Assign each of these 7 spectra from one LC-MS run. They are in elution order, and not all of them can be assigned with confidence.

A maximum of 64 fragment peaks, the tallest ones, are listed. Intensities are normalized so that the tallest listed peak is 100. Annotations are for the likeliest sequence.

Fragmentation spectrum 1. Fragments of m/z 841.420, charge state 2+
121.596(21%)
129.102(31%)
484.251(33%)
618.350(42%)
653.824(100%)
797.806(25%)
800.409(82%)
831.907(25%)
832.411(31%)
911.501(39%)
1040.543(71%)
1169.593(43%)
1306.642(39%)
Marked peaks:
* 618.350 = y6
* 911.501 = y9
* 1040.543 = y10
* 1169.593 = y11
* 1306.642 = y12
* 653.824 = y12(2+)
* 831.907 = prec-H2O(2+)
* 832.411 = prec-H2O(2+) M+1
ID: SSSLHEEGHVSGVLSR selected as M+1
Estimated confidence: highly likely, 90%
Competing matches: none close
Modifications: none; Backbone bonds with an ion: 5 of 15; Species: Nasonia vitripennis

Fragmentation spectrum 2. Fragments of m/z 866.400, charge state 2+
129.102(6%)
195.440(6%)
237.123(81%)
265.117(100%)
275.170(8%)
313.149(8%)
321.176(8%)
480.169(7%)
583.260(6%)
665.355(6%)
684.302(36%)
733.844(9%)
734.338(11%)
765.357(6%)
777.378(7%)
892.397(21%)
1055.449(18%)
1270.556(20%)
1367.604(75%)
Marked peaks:
* 321.176 = y3
* 777.378 = y7
* 892.397 = y8
* 1055.449 = y9
* 1270.556 = y11
* 1367.604 = y12
* 684.302 = y12(2+)
* 733.844 = y13(2+)
* 265.117 = b2
* 129.102 = y1-H2O
* 583.260 = y10-H2O(2+)
* 237.123 = a2
* 313.149 = PSQ internal
ID: TYVPSQYDEQAQSSK selected as M+1
Estimated confidence: almost certain, 99%
Competing matches: none close
Modifications: none; Backbone bonds with an ion: 7 of 14; Species: Nasonia vitripennis

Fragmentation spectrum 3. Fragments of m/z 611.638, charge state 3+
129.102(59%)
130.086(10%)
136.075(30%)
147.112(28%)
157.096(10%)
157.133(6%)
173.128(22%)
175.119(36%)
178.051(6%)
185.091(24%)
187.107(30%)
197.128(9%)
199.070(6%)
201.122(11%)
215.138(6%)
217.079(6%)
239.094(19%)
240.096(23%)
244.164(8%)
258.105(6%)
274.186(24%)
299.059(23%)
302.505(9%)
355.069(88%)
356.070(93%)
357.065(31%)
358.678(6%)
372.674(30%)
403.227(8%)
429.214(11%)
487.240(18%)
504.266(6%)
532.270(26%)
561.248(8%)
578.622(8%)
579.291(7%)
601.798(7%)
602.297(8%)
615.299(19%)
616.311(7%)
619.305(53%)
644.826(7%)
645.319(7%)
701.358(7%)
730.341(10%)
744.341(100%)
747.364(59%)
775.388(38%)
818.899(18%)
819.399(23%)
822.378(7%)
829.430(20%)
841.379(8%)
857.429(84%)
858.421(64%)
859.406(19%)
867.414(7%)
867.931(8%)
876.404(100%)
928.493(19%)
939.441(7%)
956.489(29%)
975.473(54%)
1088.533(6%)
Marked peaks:
* 175.119 = y1
* 274.186 = y2
* 403.227 = y3
* 532.270 = y4
* 619.305 = y5
* 747.364 = y6
* 876.404 = y7
* 975.473 = y8
* 1088.533 = y9
* 487.240 = b4
* 615.299 = b5
* 744.341 = b6
* 372.674 = b6(2+)
* 857.429 = b7
* 429.214 = b7(2+)
* 956.489 = b8
* 730.341 = y6-NH3
* 829.430 = a7
* 928.493 = a8
* 199.070 = SE-H2O internal
* 217.079 = SE internal
* 240.096 = QE-H2O internal
* 258.105 = QE internal
ID: RLGC(+57.02)QELVEQSEEVR selected as M+1
Estimated confidence: almost certain, 99%
Competing matches: none close
Modifications: carbamidomethylation on C4; Backbone bonds with an ion: 11 of 14; Species: Nasonia vitripennis

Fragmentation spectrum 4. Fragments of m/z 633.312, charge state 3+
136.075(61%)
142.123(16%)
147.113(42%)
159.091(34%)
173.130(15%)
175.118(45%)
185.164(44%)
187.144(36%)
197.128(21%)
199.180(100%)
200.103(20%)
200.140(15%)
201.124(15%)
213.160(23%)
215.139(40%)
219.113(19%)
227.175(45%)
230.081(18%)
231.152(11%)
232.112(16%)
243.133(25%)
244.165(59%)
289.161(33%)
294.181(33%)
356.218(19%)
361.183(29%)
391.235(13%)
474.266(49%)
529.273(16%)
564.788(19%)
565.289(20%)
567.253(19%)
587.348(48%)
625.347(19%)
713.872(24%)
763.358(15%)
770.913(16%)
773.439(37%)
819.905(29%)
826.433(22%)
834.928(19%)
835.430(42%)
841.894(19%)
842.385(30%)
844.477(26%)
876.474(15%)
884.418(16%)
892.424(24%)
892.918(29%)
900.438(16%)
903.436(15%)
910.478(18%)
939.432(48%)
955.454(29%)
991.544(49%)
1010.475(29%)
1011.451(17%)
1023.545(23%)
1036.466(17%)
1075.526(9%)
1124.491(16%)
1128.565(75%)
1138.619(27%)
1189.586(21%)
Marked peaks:
* 175.118 = y1
* 361.183 = y3
* 474.266 = y4
* 587.348 = y5
* 294.181 = y5(2+)
* 773.439 = y6
* 844.477 = y7
* 1075.526 = y9
* 1189.586 = y10
* 841.894 = y15(2+)
* 892.424 = y16(2+)
* 215.139 = b2
* 1124.491 = b11
* 529.273 = y9-H2O(2+)
* 197.128 = b2-H2O
* 187.144 = a2
* 244.165 = a3
* 159.091 = immonium W
* 892.918 = y16(2+) M+1
ID: ITGNNHANAC(+57.02)AWLLGER selected as M+1
Estimated confidence: almost certain, 99%
Competing matches: none close
Modifications: carbamidomethylation on C10; Backbone bonds with an ion: 10 of 16

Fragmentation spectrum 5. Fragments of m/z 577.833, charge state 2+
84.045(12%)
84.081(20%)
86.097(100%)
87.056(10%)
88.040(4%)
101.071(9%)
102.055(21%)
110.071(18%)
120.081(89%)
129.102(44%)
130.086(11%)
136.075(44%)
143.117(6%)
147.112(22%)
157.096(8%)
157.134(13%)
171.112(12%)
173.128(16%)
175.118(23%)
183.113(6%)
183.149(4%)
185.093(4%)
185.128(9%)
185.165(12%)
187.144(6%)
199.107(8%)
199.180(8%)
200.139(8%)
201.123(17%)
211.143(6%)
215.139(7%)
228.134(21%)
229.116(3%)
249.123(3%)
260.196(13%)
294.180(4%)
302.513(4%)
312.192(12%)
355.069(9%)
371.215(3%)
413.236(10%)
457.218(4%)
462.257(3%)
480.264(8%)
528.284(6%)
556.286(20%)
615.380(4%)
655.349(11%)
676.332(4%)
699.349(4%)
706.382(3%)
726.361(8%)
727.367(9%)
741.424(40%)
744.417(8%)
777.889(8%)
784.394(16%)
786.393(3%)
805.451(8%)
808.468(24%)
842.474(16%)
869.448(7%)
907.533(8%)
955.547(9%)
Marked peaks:
* 175.118 = y1
* 741.424 = y6
* 371.215 = y6(2+)
* 842.474 = y7
* 955.547 = y8
* 199.107 = b2
* 312.192 = b3
* 413.236 = b4
* 294.180 = b3-H2O
* 171.112 = a2
* 84.045 = immonium E-H2O
* 86.097 = immonium L/I
* 87.056 = immonium N
* 102.055 = immonium E
ID: TPLTPLEINR selected as M+1
Estimated confidence: about even, 45%
Competing matches: none close

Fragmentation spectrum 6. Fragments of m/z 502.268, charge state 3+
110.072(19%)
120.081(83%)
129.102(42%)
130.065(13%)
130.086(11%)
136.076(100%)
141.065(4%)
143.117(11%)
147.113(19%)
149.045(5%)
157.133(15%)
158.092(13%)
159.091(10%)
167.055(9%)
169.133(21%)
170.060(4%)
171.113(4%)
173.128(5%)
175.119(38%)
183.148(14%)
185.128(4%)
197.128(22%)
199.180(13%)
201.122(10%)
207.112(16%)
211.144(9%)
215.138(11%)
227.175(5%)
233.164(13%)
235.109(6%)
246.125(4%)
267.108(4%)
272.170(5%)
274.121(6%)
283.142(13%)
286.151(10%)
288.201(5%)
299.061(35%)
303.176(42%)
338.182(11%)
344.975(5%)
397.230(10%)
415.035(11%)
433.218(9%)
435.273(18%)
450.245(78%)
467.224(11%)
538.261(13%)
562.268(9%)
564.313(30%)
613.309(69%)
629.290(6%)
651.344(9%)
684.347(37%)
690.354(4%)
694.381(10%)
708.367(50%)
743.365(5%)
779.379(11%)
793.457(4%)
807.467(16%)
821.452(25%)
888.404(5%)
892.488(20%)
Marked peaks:
* 175.119 = y1
* 303.176 = y3
* 450.245 = y4
* 613.309 = y5
* 684.347 = y6
* 201.122 = b2
* 338.182 = b3
* 467.224 = b4
* 538.261 = b5
* 651.344 = b6
* 708.367 = b7
* 821.452 = b8
* 892.488 = b9
* 158.092 = y1-NH3
* 286.151 = y3-NH3
* 433.218 = y4-NH3
* 690.354 = b7-H2O
* 173.128 = a2
* 793.457 = a8
* 143.117 = LG-CO internal
* 157.133 = AL-CO internal
* 171.113 = LG internal
* 185.128 = AL internal
* 207.112 = AY-CO internal
* 235.109 = AY internal
* 267.108 = HE internal
* 110.072 = immonium H
* 120.081 = immonium F
* 136.076 = immonium Y
ID: SLHEALGLAYFGAR
Estimated confidence: almost certain, 99%
Competing matches: none close
Modifications: none; Backbone bonds with an ion: 11 of 13; Species: Nasonia vitripennis; Specificity: one end was not made by the enzyme

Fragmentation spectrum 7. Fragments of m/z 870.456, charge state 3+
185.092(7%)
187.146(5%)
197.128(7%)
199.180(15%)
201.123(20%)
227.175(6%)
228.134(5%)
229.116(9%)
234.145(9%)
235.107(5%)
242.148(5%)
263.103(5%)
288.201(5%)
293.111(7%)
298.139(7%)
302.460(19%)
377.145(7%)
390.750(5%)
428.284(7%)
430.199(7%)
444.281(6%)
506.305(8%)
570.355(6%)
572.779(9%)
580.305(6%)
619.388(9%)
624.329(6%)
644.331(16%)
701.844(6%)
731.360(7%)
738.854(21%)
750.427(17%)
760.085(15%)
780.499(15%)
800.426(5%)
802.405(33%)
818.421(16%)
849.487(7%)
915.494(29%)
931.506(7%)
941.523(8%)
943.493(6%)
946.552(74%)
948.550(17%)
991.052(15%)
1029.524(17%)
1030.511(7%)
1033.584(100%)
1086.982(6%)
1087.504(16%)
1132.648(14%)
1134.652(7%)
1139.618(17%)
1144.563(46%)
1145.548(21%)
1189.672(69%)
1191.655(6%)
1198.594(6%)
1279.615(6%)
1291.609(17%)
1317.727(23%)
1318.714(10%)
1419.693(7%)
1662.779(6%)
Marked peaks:
* 288.201 = y2
* 506.305 = y4
* 619.388 = y5
* 750.427 = y6
* 849.487 = y7
* 946.552 = y8
* 1033.584 = y9
* 1132.648 = y10
* 1189.672 = y11
* 1317.727 = y12
* 430.199 = b4
* 644.331 = b6
* 731.360 = b7
* 802.405 = b8
* 915.494 = b9
* 1029.524 = b10
* 1144.563 = b11
* 572.779 = b11(2+)
* 1291.609 = b12
* 1419.693 = b13
* 738.854 = b14(2+)
* 1662.779 = b16
* 701.844 = b13-NH3(2+)
* 185.092 = SP internal
* 197.128 = PV internal
* 201.123 = DL-CO internal
* 228.134 = IN internal
* 229.116 = DL internal
* 235.107 = DF-CO internal
* 263.103 = DF internal
* 377.145 = NDF internal
ID: TRGDLTSAINDFQGVSPVMLAFIR selected as M+1
Estimated confidence: almost certain, 99%
Competing matches: none close
Modifications: none; Backbone bonds with an ion: 17 of 23; Species: Nasonia vitripennis

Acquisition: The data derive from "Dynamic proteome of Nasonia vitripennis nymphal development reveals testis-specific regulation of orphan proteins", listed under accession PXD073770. The sample was obtained from Nasonia vitripennis. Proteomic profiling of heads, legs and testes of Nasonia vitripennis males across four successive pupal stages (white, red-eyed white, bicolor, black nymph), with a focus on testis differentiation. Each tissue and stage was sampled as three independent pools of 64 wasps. Proteins were cut into peptides with trypsin. Mass spectrometer: Q Exactive HF.